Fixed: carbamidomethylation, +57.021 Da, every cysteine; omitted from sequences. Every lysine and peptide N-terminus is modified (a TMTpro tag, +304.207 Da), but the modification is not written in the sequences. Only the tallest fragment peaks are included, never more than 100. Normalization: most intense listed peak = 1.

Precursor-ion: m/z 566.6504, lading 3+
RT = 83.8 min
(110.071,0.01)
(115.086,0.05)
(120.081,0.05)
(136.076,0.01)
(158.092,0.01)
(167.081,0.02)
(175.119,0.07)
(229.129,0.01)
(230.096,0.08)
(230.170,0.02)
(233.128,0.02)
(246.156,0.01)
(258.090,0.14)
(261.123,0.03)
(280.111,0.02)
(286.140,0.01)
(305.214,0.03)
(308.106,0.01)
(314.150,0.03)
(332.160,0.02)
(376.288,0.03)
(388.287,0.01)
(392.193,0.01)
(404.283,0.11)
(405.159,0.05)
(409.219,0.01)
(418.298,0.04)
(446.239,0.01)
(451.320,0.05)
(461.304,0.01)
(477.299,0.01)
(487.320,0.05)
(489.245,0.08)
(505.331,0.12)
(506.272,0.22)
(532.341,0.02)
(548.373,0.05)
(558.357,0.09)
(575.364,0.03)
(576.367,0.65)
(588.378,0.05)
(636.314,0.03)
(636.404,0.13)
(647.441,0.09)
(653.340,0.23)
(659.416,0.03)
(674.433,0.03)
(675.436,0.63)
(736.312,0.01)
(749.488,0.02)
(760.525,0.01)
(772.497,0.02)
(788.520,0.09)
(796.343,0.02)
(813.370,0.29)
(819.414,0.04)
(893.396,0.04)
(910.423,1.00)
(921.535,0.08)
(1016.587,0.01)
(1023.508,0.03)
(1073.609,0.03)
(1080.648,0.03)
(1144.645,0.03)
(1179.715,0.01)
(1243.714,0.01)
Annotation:
y_1	175.119
y_2	246.156
y_3	409.219
y_4	506.272
y_5	653.340
y_6	813.370
y_7	910.423
y_8	1023.508
b_1	404.283
b_2	505.331
b_3	576.367
b_4	675.436
b_5	788.520
y_1-NH3	158.092
y_2-NH3	229.129
y_3-NH3	392.193
y_4-NH3	489.245
y_5-NH3	636.314
y_6-NH3	796.343
y_7-NH3	893.396
b_2-H2O	487.320
b_3-H2O	558.357
a_1	376.288
a_3	548.373
a_4	647.441
a_5	760.525
int(PC-CO)	230.096
int(PY-CO)	233.128
int(PC)	258.090
int(PY)	261.123
int(CF-CO)	280.111
int(CF)	308.106
int(PYA)	332.160
int(PCF)	405.159
int(PCFPYA)	736.312
F immonium	120.081
Y immonium	136.076
whole tag	305.214
Suggested sequence: VTAVIPCFPYAR
Match confidence: confident, 99%
Cleavages seen: 11 of 11
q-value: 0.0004
Measured neutral mass: 1696.929 Da

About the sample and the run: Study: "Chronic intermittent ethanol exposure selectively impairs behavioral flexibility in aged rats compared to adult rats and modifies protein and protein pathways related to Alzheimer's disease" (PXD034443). Species: Rattus norvegicus. Sample details: material: hippocampus; time: young adult (8 weeks old at start); tmt mix: ethanol gavage and water gavage rats; fraction: 19. Proteolytic enzyme: trypsin. What were the spectra measured on? Q Exactive HF.